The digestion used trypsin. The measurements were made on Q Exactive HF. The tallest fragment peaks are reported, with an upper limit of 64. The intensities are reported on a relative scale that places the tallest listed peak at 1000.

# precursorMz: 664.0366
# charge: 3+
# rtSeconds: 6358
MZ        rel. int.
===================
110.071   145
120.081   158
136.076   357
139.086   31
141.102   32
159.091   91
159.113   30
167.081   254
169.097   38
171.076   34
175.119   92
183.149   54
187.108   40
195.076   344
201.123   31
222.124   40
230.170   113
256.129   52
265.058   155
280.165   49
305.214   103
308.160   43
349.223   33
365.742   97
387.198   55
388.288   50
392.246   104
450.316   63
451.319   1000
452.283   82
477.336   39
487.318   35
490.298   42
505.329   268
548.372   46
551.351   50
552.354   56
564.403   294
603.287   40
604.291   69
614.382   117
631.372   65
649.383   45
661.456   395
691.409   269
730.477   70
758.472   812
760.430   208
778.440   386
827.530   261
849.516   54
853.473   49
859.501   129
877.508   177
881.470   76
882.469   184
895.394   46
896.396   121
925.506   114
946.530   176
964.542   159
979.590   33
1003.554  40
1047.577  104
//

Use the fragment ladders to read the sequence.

Precursor m/z 664.0366, charge 3+, neutral mass 1989.088 Da.

Start at 19.018 (water plus a proton) and follow the y series from the C-terminus:
y1 451.319: +432.301 = K(+304.21)
y2 564.403: +113.084 = L/I
y3 661.456: +97.053 = P
y? 925.506: +264.050 = a gap, not read here
From the last y ion to the intact peptide (MH+): 1064.59 = a gap, not read here

b series, read from the N-terminus, beginning at a proton (1.007):
b1 392.246: +391.239 = S with the terminal +304.21
b2 505.329: +113.083 = L/I
b3 691.409: +186.080 = W
b4 778.440: +87.031 = S
b5 877.508: +99.068 = V
b6 964.542: +87.034 = S

Across the two ladders, b 964.542 to the complement of y 925.506: 101.05 = T

That gives [TMTpro]-SLWSVST<gap 264.050>PLK[TMTpro]; these steps do not settle the rest. L stands for leucine or isoleucine, which have the same mass.

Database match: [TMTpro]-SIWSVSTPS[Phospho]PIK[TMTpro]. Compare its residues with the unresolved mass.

The gap of 264.050 is PS[Phospho], calculated 264.051.
Its calculated mass is 1989.083 Da, and the precursor gives 1989.088.

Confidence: very high
Marked peaks: immonium W = 159.091, int SV-CO = 159.113, int SV-H2O = 169.097, int SV = 187.108, int PS[Phospho] = 265.058, whole tag = 305.214, y4-H3PO4^2+ = 365.742, b1 = 392.246, y1 = 451.319, a2 = 477.336, b2-H2O = 487.318, b2 = 505.329, y2 = 564.403, precursor-H3PO4^3+ = 631.372, y3 = 661.456, b3 = 691.409, y4-H3PO4 = 730.477, b4-H2O = 760.430, b4 = 778.440, y5-H3PO4 = 827.530, a5 = 849.516, b5-H2O = 859.501, b5 = 877.508, y5 = 925.506, b6-H2O = 946.530, b6 = 964.542, b7-H2O = 1047.577